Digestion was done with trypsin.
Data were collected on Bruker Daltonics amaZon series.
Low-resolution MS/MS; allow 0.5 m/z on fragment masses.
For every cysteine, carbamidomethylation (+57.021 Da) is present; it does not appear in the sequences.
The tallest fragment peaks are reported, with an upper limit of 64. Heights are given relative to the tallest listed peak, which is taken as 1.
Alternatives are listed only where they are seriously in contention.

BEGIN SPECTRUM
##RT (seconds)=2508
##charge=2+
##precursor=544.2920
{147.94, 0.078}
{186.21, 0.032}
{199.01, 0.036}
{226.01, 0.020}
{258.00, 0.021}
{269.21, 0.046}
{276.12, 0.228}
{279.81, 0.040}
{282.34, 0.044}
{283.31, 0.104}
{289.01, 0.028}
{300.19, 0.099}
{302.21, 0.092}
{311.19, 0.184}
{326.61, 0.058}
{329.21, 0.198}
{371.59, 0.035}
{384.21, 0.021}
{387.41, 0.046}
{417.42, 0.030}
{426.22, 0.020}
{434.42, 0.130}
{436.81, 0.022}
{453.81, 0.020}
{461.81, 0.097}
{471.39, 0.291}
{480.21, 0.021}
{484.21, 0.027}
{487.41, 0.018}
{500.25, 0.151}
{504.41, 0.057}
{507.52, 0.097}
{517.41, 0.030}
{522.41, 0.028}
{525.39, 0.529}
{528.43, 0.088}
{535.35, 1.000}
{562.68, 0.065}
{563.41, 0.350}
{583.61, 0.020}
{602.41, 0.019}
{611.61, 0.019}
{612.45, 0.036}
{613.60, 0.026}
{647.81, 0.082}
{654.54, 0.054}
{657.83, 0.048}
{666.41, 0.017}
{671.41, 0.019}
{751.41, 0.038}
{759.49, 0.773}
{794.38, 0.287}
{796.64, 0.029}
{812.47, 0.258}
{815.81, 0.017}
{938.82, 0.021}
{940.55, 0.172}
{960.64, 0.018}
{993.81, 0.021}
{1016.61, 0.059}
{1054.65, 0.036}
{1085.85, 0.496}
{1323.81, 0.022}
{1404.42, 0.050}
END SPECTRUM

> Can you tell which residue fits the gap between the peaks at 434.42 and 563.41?
Taking the difference yields 128.99, in agreement with glutamate (E), residue mass 129.04.

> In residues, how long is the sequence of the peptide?
The peptide has 11 residues.

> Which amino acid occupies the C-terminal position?
E (glutamate).

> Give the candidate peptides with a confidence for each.
  AGSLPVEGTKE	99%

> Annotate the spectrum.
276.12 is y2 +KE, 434.42 is y4 +GT, 563.41 is y5 +E, 282.34 is y5 2+, 759.49 is y7 +PV, 436.81 is y8 2+ +L, 1016.61 is y10 +GS, 329.21 is b4, 426.22 is b5 +P, 525.39 is b6 +V, 654.54 is b7 +E, 812.47 is b9 +GT, 940.55 is b10 +K, 311.19 is b4-H2O, 794.38 is b9-H2O, 461.81 is b10-H2O 2+, 535.35 is precursor-H2O 2+